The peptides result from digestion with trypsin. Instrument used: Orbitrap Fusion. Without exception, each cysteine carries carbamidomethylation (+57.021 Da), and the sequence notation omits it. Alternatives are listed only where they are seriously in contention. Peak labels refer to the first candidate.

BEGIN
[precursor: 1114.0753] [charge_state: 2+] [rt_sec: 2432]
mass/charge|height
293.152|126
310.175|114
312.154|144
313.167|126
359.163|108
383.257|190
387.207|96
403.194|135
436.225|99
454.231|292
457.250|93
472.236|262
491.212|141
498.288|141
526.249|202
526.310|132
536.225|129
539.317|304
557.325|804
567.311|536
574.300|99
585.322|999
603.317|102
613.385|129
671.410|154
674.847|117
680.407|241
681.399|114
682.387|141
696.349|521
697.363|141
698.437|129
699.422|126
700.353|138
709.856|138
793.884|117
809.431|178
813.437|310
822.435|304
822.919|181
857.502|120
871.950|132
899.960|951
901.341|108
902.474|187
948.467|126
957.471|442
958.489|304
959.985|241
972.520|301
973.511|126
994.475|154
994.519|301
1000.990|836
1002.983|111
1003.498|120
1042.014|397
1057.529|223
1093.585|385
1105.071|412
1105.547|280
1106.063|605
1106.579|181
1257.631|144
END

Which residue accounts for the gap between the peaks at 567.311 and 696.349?
The spacing comes out at 129.038. That corresponds to glutamate (E), residue mass 129.043.

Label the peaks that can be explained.
293.15: y2-NH3; 310.18: y2; 557.33: a6; 567.31: y4; 585.32: b6; 696.35: y5; 809.43: y6; 813.44: b8; 899.96: y16(2+); 948.47: y17-H2O(2+); 957.47: y17(2+); 994.52: y8; 1000.99: y18(2+); 1057.53: y19(2+); 1093.59: y9; 1105.07: precursor-H2O(2+); 1105.55: precursor-NH3(2+)

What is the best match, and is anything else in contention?
LLSDGVIDASYVNALEKQ[Deamidated]YK
Probability correct: 98%
Other candidates: none found

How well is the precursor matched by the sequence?
m/z calculated: 1114.0783. Resulting error: -2.7 ppm.

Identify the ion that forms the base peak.
The ion b6 accounts for m/z 585.322: the first 6 residues (LLSDGV), charge 1+.

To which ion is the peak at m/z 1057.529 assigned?
The peak at m/z 1057.529 comes from y19(2+), that is, the last 19 residues (LSDGVIDASYVNALEKQYK), charge 2+.

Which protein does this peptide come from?
oxoglutarate dehydrogenase (succinyl-transferring) (NU08_0831, A0A444W2E9, Flavobacterium anhuiense), residues 480 to 499 (other genes whose proteins hold it: 1).